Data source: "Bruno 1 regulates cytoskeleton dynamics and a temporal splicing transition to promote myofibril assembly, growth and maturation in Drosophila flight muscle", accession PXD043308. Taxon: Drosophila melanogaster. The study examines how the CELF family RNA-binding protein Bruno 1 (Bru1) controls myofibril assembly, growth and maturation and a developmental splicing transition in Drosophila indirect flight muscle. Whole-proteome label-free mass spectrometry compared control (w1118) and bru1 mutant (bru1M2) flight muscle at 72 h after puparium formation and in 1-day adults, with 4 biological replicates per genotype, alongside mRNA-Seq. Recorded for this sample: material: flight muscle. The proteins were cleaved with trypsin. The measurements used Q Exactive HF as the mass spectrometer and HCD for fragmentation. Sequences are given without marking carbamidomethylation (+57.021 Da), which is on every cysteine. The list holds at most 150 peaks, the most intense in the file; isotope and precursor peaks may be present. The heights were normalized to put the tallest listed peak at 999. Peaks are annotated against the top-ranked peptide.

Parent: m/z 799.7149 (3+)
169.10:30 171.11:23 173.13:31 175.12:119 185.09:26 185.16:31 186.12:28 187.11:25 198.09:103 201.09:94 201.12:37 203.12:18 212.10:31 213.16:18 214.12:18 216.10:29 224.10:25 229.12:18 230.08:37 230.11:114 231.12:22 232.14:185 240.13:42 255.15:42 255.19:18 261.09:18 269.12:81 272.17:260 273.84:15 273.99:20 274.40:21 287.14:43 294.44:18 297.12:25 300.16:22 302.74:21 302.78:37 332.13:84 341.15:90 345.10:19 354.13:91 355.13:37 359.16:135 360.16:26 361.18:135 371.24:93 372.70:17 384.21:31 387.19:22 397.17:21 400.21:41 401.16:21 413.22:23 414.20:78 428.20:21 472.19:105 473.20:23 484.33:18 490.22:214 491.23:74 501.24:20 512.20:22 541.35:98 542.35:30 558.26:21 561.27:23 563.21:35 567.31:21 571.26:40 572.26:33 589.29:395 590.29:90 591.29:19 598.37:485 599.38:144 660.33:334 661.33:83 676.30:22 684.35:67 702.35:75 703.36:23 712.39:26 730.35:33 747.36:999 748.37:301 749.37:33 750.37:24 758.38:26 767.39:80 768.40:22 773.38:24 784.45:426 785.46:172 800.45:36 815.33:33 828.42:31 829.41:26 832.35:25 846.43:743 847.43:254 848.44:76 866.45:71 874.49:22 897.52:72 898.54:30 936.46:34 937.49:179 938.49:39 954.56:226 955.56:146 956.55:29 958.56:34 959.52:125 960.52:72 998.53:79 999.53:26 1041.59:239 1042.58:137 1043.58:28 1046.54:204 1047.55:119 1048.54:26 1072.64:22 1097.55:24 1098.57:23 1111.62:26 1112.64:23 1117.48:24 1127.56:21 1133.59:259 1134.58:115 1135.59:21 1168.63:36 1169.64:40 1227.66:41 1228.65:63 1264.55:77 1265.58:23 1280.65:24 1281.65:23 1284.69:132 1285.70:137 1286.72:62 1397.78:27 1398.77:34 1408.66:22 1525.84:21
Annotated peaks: 175.12 is y1; 232.14 is y2; 361.18 is y3; 490.22 is y4; 589.29 is y5; 660.33 is y6; 747.36 is y7; 846.43 is y8; 959.52 is y9; 1046.54 is y10; 1133.59 is y11; 1280.65 is y12; 230.11 is b3; 359.16 is b4; 702.35 is b7; 773.38 is b8; 1117.48 is b11; 1264.55 is b12; 730.35 is y7-NH3; 828.42 is y8-H2O; 829.41 is y8-NH3; 212.10 is b3-H2O; 341.15 is b4-H2O; 472.19 is b5-H2O; 571.26 is b6-H2O; 684.35 is b7-H2O; 169.10 is int VS-H2O; 171.11 is int AV; 173.13 is int SI-CO; 185.16 is int VL-CO; 187.11 is int VS; 201.09 is int AE; 201.12 is int SI; 203.12 is int MV-CO; 213.16 is int VL; 229.12 is int VE; 230.08 is int DN; 231.12 is int MV; 261.09 is int EM; 300.16 is int LAD; 332.13 is int AEM; 345.10 is int DDN; 360.16 is int EMV; 387.19 is int SAVE; 473.20 is b5-H2O M+1; 590.29 is y5 M+1; 661.33 is y6 M+1; 703.36 is b7 M+1; 748.37 is y7 M+1; 749.37 is y7 M+2; 750.37 is y7 M+3; 847.43 is y8 M+1; 848.44 is y8 M+2; 960.52 is y9 M+1; 1047.55 is y10 M+1; 1134.58 is y11 M+1; 1281.65 is y12 M+1
Possible peptides:
* SAAEMVLADDNFSSIVSAVEEGR (99%)
Mods: none | Error: +2.6 ppm | Share of listed intensity explained: 54% | Backbone bonds with an ion: 16 of 22 | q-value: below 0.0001 | Source protein: Calcium-transporting ATPase sarcoplasmic/endoplasmic reticulum type (SERCA, P22700) | Location: 729-751 | Neutral mass: 2396.123 Da | Order not fixed by the main ion series: S1-A3, M5-L7, D9-N11